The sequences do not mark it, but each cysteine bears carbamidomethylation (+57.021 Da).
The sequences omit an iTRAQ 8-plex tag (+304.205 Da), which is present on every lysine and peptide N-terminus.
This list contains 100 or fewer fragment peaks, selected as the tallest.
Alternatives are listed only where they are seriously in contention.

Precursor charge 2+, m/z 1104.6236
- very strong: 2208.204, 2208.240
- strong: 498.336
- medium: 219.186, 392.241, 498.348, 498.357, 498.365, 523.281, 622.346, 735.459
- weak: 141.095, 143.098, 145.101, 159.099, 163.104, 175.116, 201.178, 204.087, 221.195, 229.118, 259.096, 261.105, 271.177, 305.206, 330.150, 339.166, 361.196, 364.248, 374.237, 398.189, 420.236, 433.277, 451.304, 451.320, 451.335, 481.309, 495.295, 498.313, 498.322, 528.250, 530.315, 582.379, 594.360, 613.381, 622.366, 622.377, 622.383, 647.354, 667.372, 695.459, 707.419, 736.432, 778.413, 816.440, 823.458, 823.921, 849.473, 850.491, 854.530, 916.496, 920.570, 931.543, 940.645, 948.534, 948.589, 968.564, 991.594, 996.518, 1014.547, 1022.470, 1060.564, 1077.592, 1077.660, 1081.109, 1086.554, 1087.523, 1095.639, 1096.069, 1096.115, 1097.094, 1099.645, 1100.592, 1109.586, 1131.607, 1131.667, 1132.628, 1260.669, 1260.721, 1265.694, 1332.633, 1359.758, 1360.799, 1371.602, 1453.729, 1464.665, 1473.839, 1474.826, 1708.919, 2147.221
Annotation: 175.12 [y1], 271.18 [y2-NH3], 364.25 [a1], 392.24 [b1], 481.31 [y4-NH3], 495.30 [a2], 498.34 [y4], 523.28 [b2], 594.36 [a3], 622.35 [b3], 849.47 [b5], 948.53 [b6], 968.56 [y8], 1060.56 [b7-NH3], 1077.59 [b7], 1096.07 [precursor-NH3 2+], 1131.61 [y9], 1260.67 [y10]
Likeliest peptide: SMVINVEYNQLDPLLR, probability 0.99
Mods: only the fixed ones; Chemical formula: C91[13C]7H162N25[15N]O29S; Bond coverage: 9 of 15

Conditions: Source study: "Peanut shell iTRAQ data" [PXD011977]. The sample is from Arachis hypogaea. Sample details: run type: fraction series; material: shell; extract: high-pH reversed-phase peptide fraction; itraq channels: mixed treatment conditions. Protein cleavage by trypsin. Acquisition instrument: TripleTOF 5600.